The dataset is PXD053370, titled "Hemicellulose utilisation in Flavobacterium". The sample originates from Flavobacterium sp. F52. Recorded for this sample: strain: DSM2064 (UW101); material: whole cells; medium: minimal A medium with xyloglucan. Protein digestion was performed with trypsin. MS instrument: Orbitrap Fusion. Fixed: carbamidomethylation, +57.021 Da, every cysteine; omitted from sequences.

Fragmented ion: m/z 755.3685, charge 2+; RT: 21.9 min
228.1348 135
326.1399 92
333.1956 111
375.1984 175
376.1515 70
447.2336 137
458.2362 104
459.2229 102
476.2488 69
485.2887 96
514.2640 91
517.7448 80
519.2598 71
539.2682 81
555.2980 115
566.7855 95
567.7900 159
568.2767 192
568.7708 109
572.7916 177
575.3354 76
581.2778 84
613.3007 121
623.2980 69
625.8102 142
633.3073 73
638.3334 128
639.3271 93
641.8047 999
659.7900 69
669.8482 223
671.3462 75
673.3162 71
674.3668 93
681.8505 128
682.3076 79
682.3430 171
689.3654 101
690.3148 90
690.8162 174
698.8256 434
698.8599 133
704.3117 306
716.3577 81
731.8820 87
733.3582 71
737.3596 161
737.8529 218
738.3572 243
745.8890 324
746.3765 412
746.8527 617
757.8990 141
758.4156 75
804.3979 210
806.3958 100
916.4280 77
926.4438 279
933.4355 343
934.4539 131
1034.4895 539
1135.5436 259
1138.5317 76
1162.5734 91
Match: LNFTTEDNKNWK [0.99]
Modifications: none
Chemical formula: C67H100N18O22
Calculated monoisotopic mass: 1508.7260 Da
Precursor mass error: -2.3 ppm
Explained intensity: 50%
Bonds covered: 11 of 11
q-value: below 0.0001
Interpreted peaks:
228.1348 135 b2
326.1399 92 unassigned
333.1956 111 y2
375.1984 175 b3
376.1515 70 unassigned
447.2336 137 y3
458.2362 104 b4-H2O
459.2229 102 b4-NH3
476.2488 69 b4
485.2887 96 unassigned
514.2640 91 unassigned
517.7448 80 y8²⁺
519.2598 71 unassigned
539.2682 81 unassigned
555.2980 115 unassigned
566.7855 95 unassigned
567.7900 159 unassigned
568.2767 192 y9²⁺
568.7708 109 unassigned
572.7916 177 unassigned
575.3354 76 y4
581.2778 84 unassigned
613.3007 121 unassigned
623.2980 69 unassigned
625.8102 142 unassigned
633.3073 73 unassigned
638.3334 128 unassigned
639.3271 93 unassigned
641.8047 999 y10²⁺
659.7900 69 unassigned
669.8482 223 unassigned
671.3462 75 unassigned
673.3162 71 b11-H2O²⁺
674.3668 93 unassigned
681.8505 128 unassigned
682.3076 79 b11²⁺
682.3430 171 unassigned
689.3654 101 y5
690.3148 90 y11-NH3²⁺
690.8162 174 unassigned
698.8256 434 y11²⁺
698.8599 133 unassigned
704.3117 306 unassigned
716.3577 81 unassigned
731.8820 87 unassigned
733.3582 71 unassigned
737.3596 161 unassigned
737.8529 218 unassigned
738.3572 243 unassigned
745.8890 324 unassigned
746.3765 412 parent-H2O²⁺
746.8527 617 parent-NH3²⁺
757.8990 141 unassigned
758.4156 75 unassigned
804.3979 210 y6
806.3958 100 unassigned
916.4280 77 y7-NH3
926.4438 279 unassigned
933.4355 343 y7
934.4539 131 unassigned
1034.4895 539 y8
1135.5436 259 y9
1138.5317 76 unassigned
1162.5734 91 unassigned